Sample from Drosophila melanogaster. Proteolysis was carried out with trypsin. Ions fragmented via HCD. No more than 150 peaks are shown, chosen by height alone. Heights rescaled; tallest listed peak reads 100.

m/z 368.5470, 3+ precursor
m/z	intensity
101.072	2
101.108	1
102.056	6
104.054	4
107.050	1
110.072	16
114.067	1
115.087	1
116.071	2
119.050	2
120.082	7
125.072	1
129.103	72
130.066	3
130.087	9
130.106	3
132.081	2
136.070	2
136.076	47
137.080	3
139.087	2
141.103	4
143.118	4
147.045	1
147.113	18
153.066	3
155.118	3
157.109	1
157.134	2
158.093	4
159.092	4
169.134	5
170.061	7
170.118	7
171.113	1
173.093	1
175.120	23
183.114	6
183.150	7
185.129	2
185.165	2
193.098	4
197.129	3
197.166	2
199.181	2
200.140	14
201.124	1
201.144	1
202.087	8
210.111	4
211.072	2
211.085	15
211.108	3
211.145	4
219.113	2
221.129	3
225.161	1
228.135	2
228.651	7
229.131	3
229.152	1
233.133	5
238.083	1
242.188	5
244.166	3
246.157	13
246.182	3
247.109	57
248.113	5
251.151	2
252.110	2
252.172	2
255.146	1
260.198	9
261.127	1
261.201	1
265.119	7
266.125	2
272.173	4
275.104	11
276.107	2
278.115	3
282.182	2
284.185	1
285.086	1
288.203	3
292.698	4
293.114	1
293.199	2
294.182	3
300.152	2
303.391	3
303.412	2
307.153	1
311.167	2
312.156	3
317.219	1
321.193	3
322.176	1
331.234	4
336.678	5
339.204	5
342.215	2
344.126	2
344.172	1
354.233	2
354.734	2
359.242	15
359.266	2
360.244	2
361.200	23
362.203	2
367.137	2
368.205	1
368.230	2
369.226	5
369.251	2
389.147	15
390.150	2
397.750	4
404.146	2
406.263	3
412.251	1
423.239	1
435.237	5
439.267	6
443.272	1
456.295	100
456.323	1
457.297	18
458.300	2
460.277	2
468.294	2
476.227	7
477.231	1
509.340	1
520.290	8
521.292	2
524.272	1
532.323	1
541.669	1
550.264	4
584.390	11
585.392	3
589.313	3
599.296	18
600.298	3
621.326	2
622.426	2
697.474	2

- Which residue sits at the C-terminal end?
  The residue is arginine (R).

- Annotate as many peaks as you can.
  175.120 y1, 246.157 y2, 359.242 y3, 456.295 y4, 228.651 y4 2+, 584.390 y5, 292.698 y5 2+, 697.474 y6, 406.263 y7 2+, 293.114 b2, 157.109 y1-H2O, 158.093 y1-NH3, 229.131 y2-NH3, 342.215 y3-NH3, 439.267 y4-NH3, 284.185 y5-NH3 2+, 397.750 y7-NH3 2+, 275.104 b2-H2O, 389.147 b3-H2O, 102.056 a1, 265.119 a2, 282.182 int PLA, 101.108 immonium K, 136.076 immonium Y, 137.080 immonium Y iso1, 229.152 y4 2+ iso1, 266.125 a2 iso1, 276.107 b2-H2O iso1, 293.199 y5 2+ iso1, 360.244 y3 iso1, 390.150 b3-H2O iso1, 457.297 y4 iso1, 458.300 y4 iso2, 585.392 y5 iso1

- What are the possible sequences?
  1) EYNLKPLAR	0.99